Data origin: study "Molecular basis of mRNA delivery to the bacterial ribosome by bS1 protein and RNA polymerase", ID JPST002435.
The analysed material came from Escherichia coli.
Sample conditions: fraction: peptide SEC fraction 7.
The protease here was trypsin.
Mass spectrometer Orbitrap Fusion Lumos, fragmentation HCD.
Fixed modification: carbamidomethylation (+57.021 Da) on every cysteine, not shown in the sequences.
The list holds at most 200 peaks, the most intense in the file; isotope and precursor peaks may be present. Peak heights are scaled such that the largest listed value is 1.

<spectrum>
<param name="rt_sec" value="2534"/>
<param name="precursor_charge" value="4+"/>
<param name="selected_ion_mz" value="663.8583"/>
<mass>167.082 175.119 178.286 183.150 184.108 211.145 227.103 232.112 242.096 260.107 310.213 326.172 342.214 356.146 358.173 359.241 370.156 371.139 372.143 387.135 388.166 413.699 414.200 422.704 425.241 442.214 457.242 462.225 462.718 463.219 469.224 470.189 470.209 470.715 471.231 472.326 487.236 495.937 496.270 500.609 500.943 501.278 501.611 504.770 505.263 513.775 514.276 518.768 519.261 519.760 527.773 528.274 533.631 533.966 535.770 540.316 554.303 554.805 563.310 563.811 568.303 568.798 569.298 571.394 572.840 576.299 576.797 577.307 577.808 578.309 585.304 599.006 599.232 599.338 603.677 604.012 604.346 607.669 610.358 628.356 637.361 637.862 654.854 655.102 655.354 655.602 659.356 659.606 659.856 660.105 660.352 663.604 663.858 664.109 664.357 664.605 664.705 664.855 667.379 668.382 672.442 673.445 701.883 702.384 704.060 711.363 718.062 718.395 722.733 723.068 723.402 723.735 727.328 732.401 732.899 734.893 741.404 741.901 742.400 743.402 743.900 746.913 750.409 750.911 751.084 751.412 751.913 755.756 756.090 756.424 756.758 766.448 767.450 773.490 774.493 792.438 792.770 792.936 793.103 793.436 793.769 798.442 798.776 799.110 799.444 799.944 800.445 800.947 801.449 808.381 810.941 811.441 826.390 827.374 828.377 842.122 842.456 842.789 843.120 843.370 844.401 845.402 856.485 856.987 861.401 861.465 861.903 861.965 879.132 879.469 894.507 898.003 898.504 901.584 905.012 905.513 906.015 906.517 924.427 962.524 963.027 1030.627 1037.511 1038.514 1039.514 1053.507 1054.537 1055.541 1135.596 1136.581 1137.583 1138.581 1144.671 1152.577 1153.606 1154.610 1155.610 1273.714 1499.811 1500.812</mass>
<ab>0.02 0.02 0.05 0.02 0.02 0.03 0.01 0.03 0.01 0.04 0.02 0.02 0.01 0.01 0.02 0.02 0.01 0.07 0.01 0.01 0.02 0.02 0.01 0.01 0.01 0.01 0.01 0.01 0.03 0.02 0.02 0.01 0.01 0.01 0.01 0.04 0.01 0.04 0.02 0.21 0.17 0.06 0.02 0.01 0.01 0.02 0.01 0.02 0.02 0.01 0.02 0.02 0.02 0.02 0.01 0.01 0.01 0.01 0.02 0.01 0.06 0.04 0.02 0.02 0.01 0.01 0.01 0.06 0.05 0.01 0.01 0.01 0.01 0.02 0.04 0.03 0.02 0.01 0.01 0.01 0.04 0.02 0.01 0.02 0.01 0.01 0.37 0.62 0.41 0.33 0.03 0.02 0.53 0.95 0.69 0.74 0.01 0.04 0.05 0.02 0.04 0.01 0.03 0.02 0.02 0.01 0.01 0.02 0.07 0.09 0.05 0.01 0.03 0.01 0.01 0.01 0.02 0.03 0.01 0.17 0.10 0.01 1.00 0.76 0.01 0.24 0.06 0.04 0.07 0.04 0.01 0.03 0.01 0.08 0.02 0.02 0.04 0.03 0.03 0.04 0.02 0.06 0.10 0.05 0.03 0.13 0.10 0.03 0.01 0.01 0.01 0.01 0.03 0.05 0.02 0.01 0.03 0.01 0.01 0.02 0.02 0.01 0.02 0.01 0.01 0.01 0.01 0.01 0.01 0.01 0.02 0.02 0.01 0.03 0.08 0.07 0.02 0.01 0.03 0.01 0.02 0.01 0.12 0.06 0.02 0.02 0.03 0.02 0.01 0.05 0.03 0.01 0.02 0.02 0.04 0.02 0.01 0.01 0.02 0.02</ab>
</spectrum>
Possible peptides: unidentified